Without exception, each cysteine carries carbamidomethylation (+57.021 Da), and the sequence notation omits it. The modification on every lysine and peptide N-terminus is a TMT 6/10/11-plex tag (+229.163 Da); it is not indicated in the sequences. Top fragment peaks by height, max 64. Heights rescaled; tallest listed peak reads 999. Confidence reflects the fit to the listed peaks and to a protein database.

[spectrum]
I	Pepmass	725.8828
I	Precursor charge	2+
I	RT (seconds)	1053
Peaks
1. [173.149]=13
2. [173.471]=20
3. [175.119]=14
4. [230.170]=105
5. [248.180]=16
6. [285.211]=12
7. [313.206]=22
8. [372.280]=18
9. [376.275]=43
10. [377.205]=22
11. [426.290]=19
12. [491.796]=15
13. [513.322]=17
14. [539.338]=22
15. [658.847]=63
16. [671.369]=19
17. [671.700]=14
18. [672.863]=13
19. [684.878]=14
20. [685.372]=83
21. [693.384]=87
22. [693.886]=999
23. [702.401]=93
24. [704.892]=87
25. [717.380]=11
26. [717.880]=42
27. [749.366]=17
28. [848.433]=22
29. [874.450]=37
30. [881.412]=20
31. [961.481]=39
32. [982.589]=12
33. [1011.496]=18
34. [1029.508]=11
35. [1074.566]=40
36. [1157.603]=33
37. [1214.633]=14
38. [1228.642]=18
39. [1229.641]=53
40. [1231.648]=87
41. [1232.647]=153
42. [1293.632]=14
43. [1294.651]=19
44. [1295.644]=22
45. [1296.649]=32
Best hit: M[+15.9949]LSGDYYK
Confidence: confident
PTMs: oxidation on M1; Formula: C60[13C]8H105N11[15N]2O19S; Theoretical neutral mass: 1449.7579 Da; Precursor error: -4.8 ppm; Matched intensity: 62%; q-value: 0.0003; From protein: 6-phosphogluconate dehydrogenase NADP-binding domain-containing protein (CTHT_0032980, G0S5H5); Position in protein: 230-237; Precursor neutral mass: 1449.751 Da; Order not shown by the fragments: G4-D5
Assigned peaks:
230.170: whole tag
376.275: y1
377.205: b1
426.290: b2-CH4SO
513.322: b3-CH4SO
539.338: y2
685.372: y3-NH3
693.886: parent-CH4SO²⁺
702.401: y3
749.366: b5
848.433: b6-CH4SO
874.450: y5
961.481: y6
1011.496: b7-CH4SO
1074.566: y7

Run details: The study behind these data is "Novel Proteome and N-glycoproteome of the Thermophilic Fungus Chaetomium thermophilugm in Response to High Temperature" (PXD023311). Sampled organism(s): Thermochaetoides thermophila. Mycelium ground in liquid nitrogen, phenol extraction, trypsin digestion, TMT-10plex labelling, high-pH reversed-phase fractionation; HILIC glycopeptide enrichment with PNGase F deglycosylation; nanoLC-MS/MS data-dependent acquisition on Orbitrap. Sample conditions: strain: CGMCC 3.17990; material: mycelium; medium: CCM medium; time: 3 days growth; temperature: 30, 50 and 55 °C mixed in one TMT set; fraction: 4. Proteins were proteolysed with trypsin. MS2 spectra: HCD, acquired on Q Exactive Plus.